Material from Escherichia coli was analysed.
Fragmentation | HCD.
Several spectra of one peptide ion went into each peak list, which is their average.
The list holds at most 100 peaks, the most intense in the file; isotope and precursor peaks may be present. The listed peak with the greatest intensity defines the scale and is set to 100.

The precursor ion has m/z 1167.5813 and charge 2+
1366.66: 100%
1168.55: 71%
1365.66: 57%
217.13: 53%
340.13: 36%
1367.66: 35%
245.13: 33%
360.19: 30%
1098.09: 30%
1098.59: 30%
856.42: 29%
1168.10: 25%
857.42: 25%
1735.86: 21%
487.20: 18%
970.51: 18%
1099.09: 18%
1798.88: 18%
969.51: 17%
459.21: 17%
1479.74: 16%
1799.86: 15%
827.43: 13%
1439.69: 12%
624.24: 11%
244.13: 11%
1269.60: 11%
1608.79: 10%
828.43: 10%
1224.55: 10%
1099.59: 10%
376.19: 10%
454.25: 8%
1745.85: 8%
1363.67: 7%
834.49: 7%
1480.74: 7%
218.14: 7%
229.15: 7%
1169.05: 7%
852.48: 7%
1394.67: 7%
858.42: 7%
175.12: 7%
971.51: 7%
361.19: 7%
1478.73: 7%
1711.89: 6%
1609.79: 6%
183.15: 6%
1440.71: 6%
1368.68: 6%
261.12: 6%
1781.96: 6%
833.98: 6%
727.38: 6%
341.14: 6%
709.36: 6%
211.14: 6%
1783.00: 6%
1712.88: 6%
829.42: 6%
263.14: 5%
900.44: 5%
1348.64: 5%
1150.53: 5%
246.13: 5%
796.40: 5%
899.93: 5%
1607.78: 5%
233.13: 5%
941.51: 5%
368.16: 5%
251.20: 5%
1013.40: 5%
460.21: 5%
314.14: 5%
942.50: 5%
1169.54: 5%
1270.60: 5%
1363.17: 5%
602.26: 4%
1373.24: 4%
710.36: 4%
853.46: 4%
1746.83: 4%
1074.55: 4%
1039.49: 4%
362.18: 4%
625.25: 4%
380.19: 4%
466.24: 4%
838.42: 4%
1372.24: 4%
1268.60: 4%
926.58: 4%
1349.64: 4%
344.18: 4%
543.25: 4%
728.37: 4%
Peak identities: [(175.12, "y(1)"), (376.19, "b(3)"), (466.24, "y(4)"), (709.36, "b(6)-H2O"), (710.36, "b(6)-H2O M+1"), (727.38, "b(6)"), (728.37, "b(6) M+1"), (828.43, "a(7)"), (838.42, "b(7)-H2O"), (856.42, "b(7)"), (857.42, "b(7) M+1"), (858.42, "b(7) M+2"), (941.51, "a(8)"), (942.50, "a(8) M+1"), (969.51, "b(8)"), (970.51, "b(8) M+1"), (971.51, "b(8) M+2"), (1268.60, "y(10)"), (1348.64, "y(11)-NH3"), (1349.64, "y(11)-NH3 M+1"), (1365.66, "y(11)"), (1440.71, "b(12)"), (1478.73, "y(12)"), (1607.78, "y(13)")]
Proposed peptide: IFDLTHEIPPYNIWEGAYR
Confidence: 0.99
Not ruled out: none close
PTMs: none; Elemental formula: C111H156N26O30; Cleavages seen: 8 of 18; Residues the ladder does not order: I1-D3, L4-H6, P10-N12, I13-E15, G16-Y18